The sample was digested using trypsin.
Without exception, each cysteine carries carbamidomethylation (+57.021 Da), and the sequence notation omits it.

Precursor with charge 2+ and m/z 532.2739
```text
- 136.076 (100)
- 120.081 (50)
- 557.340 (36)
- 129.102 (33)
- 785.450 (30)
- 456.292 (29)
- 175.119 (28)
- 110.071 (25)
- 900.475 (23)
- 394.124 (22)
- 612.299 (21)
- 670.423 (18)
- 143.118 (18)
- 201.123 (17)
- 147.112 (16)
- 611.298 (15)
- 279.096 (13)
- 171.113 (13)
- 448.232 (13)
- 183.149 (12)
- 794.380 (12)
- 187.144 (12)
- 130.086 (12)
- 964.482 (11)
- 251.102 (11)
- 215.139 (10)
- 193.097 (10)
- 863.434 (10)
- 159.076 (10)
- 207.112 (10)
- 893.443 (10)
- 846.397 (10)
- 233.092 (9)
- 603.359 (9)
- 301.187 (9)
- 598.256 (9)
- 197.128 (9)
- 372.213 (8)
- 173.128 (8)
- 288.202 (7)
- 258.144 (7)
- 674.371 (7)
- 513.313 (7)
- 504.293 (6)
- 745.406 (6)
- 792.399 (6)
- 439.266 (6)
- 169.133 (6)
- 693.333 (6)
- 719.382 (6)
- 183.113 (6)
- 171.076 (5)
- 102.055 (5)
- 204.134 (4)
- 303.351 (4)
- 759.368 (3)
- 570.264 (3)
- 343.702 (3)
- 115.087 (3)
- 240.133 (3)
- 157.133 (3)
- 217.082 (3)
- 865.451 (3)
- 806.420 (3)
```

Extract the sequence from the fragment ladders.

The precursor at m/z 532.2739 with charge 2+ has a neutral mass of 1062.533 Da.

y ladder, starting at 19.018 for water plus a proton, read from the C-terminus:
y1 175.119: +156.101 = R
y2 288.202: +113.083 = L/I
y4 456.292: +168.090 = a gap consistent with A + P
y5 557.340: +101.048 = T
y6 670.423: +113.083 = L/I
y7 785.450: +115.027 = D
y8 900.475: +115.025 = a mass that would fit D
Going from the last y ion to the whole peptide (MH+): 163.07 = Y

Take a proton (1.007) as the start and read the b series from the N-terminus:
b2 279.096: +278.089 = a gap consistent with D + Y, or M + M(+15.99)
b3 394.124: +115.028 = D

Reading, N- to C-terminus: Y[115.025]DLT[168.090]LR (unresolved stretches are given as masses). L stands for leucine or isoleucine, which have the same mass.

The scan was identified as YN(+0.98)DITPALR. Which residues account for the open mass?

N(+0.98) accounts for the 115.025 gap (calc. 115.027).
PA accounts for the 168.090 gap (calc. 168.090).
Whole peptide: calculated 1062.535 Da, measured 1062.533.

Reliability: near certain
Peaks accounted for: imm. Y = 136.076; y1 = 175.119; a2 = 251.102; b2 = 279.096; y2 = 288.202; b3 = 394.124; y4-NH3 = 439.266; y4 = 456.292; y5 = 557.340; y6 = 670.423; y7 = 785.450; y8 = 900.475